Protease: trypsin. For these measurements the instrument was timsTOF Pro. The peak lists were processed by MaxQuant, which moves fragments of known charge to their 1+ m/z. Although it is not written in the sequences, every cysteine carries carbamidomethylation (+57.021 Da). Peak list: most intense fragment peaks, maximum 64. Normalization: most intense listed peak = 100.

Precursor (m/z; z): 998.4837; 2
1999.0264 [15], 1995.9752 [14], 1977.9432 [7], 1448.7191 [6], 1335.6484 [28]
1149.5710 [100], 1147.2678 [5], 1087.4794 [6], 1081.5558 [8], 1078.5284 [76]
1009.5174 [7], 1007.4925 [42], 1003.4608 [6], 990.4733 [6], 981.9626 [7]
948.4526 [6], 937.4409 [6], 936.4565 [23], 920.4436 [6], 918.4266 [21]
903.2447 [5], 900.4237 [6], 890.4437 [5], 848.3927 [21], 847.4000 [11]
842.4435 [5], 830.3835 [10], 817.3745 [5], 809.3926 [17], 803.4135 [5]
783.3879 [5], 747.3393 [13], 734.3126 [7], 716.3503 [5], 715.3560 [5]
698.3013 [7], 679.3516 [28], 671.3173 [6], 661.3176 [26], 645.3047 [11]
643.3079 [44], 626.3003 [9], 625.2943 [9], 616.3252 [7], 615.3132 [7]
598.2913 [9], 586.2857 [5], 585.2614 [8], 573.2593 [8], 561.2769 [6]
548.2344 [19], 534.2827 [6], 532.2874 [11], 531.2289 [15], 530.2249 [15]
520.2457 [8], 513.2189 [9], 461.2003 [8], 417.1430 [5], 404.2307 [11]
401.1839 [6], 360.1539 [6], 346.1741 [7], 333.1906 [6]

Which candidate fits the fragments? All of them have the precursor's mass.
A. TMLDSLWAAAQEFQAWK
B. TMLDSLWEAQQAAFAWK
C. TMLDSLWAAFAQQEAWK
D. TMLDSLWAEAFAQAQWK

The answer is A.

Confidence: 99%
Annotation:
y2: 333.1906
b3: 346.1741
y3: 404.2307
b4: 461.2003
a5: 520.2457
b5-H2O: 530.2249
y4: 532.2874
b5: 548.2344
b6-H2O: 643.3079
b6: 661.3176
y5: 679.3516
y12-NH3++: 716.3503
y14-NH3++: 817.3745
b7: 847.4000
a8: 890.4437
b8-H2O: 900.4237
b8: 918.4266
y7: 936.4565
y8-NH3: 990.4733
y8: 1007.4925
y9: 1078.5284
y10: 1149.5710
y11: 1335.6484
y12: 1448.7191